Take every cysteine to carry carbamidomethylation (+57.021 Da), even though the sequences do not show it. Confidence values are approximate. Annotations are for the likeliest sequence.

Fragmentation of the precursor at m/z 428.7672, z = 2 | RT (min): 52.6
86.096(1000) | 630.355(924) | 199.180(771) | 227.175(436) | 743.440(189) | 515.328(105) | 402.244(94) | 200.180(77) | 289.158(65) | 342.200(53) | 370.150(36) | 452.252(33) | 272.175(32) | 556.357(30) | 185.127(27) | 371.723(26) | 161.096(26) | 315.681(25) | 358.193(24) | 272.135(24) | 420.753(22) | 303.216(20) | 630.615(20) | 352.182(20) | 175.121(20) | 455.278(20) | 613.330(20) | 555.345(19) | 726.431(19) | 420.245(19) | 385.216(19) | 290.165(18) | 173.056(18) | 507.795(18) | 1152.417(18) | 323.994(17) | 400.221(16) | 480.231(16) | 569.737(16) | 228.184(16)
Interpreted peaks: 175.121 -> y1 +R | 289.158 -> y2 +N | 402.244 -> y3 +L | 515.328 -> y4 +L | 630.355 -> y5 +D | 315.681 -> y5++ | 743.440 -> y6 +I | 227.175 -> b2 +II | 342.200 -> b3 +D | 455.278 -> b4 +L | 272.135 -> y2-NH3 | 385.216 -> y3-NH3 | 613.330 -> y5-NH3 | 199.180 -> a2 | 420.245 -> p-NH3++ | 86.096 -> imm(L/I)
Peptide call: IIDLLNR
Confidence in the match: high
Molecular formula: C38H69N11O11
Theoretical neutral mass: 855.5178 Da
Error: +2.4 ppm
Matched intensity: 87%
Neutral mass: 855.520 Da
Order not shown by the fragments: none

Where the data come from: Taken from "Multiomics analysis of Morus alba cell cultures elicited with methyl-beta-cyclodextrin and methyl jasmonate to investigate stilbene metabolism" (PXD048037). Derived from Morus alba. Sample details: material: suspension culture cells; extract: total protein, phenol extraction, tryptic digest; treatment: control (unelicited); time: 72 h. Peptides were generated by digestion with trypsin. The mass spectrometer used was 6550 iFunnel Q-TOF LC/MS, with CID as the fragmentation method.